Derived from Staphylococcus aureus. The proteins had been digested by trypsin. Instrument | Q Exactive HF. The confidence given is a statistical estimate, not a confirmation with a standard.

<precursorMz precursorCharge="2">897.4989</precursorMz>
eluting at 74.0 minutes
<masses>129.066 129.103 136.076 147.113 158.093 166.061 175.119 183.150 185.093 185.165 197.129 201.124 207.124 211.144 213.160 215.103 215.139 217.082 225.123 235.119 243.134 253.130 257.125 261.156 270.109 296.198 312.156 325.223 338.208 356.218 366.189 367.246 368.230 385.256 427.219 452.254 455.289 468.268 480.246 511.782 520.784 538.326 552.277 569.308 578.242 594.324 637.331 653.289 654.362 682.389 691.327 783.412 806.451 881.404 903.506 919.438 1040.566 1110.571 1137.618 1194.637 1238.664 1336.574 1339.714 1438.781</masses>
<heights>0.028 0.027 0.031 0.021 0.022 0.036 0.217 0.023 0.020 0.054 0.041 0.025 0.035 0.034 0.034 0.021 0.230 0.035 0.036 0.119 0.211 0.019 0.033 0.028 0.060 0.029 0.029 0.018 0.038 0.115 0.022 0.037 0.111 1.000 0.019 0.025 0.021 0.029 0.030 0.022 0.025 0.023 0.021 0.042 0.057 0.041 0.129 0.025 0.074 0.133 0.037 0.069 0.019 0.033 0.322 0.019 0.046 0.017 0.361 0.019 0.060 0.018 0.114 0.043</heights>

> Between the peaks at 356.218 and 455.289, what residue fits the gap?
The gap comes to 99.071. The residue that fits is valine (V), residue mass 99.068.

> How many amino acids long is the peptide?
Its length is 17 residues.

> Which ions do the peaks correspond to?
158.093 (y1-NH3), 175.119 (y1), 185.165 (int. IV-CO), 201.124 (int. VT), 207.124 (int. PH-CO), 213.160 (int. IV), 215.139 (a2), 225.123 (b2-H2O), 235.119 (int. PH), 243.134 (b2), 338.208 (b3-H2O), 356.218 (b3), 452.254 (y9²⁺), 455.289 (b4), 511.782 (y10-H2O²⁺), 520.784 (y10²⁺), 538.326 (b5-H2O), 569.308 (y11²⁺), 806.451 (y8), 903.506 (y9), 1040.566 (y10), 1137.618 (y11), 1238.664 (y12), 1339.714 (y13), 1438.781 (y14)

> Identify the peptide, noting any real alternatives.
#1 EIIVTTPHPTAAFVAAR: 0.99

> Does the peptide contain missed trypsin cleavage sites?
No, none.

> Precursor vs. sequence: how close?
Referenced to the computed m/z of 897.4991, the error is -0.2 ppm.

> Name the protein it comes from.
Iron-sulfur cluster carrier protein (apbC, A0A166K722), residues 244 to 260; it is shared, with other genes numbering 5.

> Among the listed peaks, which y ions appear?
y1, y8, y9, y10, y11, y12, y13 and y14.